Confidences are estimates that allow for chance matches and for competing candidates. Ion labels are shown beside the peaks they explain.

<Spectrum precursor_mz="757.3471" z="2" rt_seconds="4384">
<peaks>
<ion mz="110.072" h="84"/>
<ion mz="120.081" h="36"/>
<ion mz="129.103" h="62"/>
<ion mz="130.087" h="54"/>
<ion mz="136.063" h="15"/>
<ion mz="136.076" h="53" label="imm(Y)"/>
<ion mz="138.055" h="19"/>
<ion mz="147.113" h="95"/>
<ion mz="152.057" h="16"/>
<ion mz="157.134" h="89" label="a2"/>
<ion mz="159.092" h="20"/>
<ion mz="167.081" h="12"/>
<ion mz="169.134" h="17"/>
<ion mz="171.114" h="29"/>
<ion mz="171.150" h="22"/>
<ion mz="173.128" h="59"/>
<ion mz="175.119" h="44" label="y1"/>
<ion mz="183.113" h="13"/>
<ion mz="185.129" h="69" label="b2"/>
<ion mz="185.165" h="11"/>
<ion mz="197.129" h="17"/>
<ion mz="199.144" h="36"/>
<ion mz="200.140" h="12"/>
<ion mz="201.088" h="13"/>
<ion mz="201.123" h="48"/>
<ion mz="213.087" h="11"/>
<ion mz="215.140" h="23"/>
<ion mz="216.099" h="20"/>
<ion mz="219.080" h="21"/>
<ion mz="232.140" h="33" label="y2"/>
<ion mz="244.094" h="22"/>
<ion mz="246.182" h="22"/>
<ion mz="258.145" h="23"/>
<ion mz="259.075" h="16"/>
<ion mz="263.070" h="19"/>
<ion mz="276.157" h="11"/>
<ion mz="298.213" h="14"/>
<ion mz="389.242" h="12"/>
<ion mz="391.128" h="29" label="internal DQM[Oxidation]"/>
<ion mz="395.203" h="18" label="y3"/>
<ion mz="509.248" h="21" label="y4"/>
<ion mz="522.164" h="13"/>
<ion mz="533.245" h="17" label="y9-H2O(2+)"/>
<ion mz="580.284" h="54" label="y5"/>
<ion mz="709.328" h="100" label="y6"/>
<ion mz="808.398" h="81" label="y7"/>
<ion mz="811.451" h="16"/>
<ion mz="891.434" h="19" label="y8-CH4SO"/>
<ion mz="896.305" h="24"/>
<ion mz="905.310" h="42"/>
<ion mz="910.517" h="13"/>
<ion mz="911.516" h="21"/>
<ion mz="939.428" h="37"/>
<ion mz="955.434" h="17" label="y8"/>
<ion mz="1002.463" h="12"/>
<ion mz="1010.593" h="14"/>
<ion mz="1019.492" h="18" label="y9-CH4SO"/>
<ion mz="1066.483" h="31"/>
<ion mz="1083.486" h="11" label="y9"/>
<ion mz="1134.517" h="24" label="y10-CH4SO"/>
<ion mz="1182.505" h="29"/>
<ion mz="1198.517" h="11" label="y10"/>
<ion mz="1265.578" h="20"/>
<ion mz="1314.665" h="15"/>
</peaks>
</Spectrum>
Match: ALMDQM[Oxidation]VEANYGR
Certainty: 0.98
Elemental formula: C62H100N18O22S2
Precursor mass error: +6.3 ppm
Intensity explained: 37%
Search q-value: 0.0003
Neutral mass: 1512.680 Da
Residues whose order the peaks leave open: A1-L2

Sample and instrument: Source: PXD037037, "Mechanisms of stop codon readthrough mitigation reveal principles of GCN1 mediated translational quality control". Species listed for the study: Caenorhabditis elegans and Homo sapiens. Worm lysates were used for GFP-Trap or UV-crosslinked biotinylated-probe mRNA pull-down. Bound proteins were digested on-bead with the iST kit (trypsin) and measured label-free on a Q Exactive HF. Cleaved with trypsin. Instrument: Q Exactive HF (fragmentation by HCD).